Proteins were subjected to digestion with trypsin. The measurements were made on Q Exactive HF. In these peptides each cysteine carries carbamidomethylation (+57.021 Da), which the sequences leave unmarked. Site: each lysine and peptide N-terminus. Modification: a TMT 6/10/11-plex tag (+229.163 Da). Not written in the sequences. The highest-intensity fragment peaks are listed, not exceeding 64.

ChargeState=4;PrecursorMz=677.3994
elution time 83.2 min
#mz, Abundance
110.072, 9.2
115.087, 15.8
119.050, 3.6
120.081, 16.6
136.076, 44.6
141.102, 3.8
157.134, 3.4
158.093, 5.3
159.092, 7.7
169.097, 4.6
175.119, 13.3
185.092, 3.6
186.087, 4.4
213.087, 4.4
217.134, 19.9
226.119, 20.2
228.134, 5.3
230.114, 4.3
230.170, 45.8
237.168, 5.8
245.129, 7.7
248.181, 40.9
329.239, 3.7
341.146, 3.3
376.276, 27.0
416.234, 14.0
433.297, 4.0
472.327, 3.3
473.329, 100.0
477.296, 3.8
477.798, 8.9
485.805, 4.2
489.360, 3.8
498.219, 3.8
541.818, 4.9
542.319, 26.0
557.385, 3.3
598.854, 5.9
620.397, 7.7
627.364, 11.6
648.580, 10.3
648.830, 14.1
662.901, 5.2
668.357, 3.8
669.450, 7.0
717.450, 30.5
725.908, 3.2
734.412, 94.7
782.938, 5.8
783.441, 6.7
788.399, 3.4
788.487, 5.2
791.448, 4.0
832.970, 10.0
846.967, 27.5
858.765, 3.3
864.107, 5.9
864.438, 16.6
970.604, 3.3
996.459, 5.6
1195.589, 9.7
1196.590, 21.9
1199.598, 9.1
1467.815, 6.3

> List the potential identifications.
VGFRPALPEGVDPQLLAPFPK [secure]

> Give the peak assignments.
[(120.081, "immonium F"), (141.102, "internal-PA-CO"), (169.097, "internal-PA"), (185.092, "internal-DP-CO"), (213.087, "internal-DP"), (217.134, "internal-PF-CO"), (226.119, "internal-PQ"), (230.170, "whole tag"), (237.168, "y(2) 2+"), (245.129, "internal-PF"), (329.239, "b(1)"), (341.146, "internal-DPQ"), (376.276, "y(1)"), (473.329, "y(2)"), (477.296, "b(7)-NH3 2+"), (485.805, "b(7) 2+"), (498.219, "internal-PEGVD"), (598.854, "b(9) 2+"), (620.397, "y(3)"), (627.364, "b(10) 2+"), (717.450, "y(4)"), (734.412, "b(12) 2+"), (782.938, "b(13) 2+"), (783.441, "b(13) 2+ isotope"), (788.487, "y(5)"), (846.967, "b(14) 2+"), (970.604, "b(7)"), (1467.815, "b(12)")]

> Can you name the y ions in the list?
y1, y2, y3, y4 and y5.

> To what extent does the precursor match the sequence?
The deviation from the calculated m/z of 677.3991 is +0.4 ppm.